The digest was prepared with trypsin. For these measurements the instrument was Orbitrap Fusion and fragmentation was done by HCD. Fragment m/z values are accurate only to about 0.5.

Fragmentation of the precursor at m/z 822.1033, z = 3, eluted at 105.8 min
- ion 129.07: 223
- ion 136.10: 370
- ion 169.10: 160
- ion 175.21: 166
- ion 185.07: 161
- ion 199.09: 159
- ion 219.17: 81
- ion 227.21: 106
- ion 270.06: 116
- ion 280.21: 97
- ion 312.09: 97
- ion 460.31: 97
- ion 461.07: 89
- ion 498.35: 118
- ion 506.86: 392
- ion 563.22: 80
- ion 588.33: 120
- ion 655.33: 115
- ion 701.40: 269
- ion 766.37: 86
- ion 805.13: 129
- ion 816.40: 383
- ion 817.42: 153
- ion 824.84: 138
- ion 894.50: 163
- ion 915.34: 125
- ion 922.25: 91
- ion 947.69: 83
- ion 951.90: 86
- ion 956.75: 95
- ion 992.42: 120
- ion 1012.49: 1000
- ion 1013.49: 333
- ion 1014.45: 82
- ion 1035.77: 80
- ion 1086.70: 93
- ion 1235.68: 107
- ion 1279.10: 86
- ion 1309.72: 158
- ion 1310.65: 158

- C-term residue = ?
  Arginine [R].

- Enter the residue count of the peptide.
  Residue count: 22.

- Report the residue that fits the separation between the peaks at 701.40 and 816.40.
  The interval measures 115.00 and matches aspartate (D), residue mass 115.03.

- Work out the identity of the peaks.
  136.10 = imm(Y), 175.21 = y1, 199.09 = a2, 227.21 = b2, 460.31 = y4, 506.86 = y9^2, 563.22 = y10^2, 588.33 = y5, 655.33 = y12^2, 701.40 = y6, 766.37 = b14-18^2, 816.40 = y7, 817.42 = y7 isotope, 824.84 = b15^2, 915.34 = y16^2 or y8, 992.42 = b9, 1012.49 = y9, 1013.49 = y9 isotope, 1309.72 = y12, 1310.65 = y12 isotope

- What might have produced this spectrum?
  LLSSSFEEVYPSLPVDLQTAIR (prob. 99%)